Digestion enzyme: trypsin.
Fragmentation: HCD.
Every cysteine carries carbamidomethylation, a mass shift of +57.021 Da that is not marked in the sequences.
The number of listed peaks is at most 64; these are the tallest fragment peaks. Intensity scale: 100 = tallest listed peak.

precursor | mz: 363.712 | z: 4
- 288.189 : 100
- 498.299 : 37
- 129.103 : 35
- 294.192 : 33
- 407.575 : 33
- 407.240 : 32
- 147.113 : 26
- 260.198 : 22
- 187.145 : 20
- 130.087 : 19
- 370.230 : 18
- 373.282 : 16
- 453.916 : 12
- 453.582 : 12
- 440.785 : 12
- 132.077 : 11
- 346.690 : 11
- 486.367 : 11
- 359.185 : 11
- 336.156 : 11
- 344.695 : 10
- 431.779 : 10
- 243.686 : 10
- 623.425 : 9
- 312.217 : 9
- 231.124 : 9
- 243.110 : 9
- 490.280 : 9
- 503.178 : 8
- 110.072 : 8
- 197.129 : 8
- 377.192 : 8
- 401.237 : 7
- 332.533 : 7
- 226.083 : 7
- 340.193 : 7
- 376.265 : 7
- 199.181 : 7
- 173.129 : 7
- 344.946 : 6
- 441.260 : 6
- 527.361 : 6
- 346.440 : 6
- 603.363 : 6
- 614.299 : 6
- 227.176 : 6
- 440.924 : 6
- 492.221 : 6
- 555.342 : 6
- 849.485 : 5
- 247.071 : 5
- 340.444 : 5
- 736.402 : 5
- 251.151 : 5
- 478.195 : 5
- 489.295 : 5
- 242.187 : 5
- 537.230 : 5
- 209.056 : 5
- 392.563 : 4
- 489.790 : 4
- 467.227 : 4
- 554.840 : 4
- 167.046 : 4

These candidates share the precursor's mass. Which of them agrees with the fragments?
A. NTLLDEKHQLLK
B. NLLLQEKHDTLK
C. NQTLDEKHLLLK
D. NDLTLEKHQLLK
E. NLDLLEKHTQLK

Answer: C
Matched b and y ions stand at 4 for A, 2 for B, 16 for C, 5 for D and 4 for E.

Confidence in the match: 99%
Annotation:
147.11  y1
260.20  y2
373.28  y3
187.15  y3++
486.37  y4
243.69  y4++
623.43  y5
312.22  y5++
376.27  y6++
440.79  y7++
294.19  y7+++
498.30  y8++
332.53  y8+++
554.84  y9++
370.23  y9+++
243.11  b2
129.10  y1-H2O
130.09  y1-NH3
242.19  y2-H2O
431.78  y7-H2O++
489.30  y8-H2O++
489.79  y8-NH3++
226.08  b2-NH3
110.07  H immonium
555.34  y9++ M+1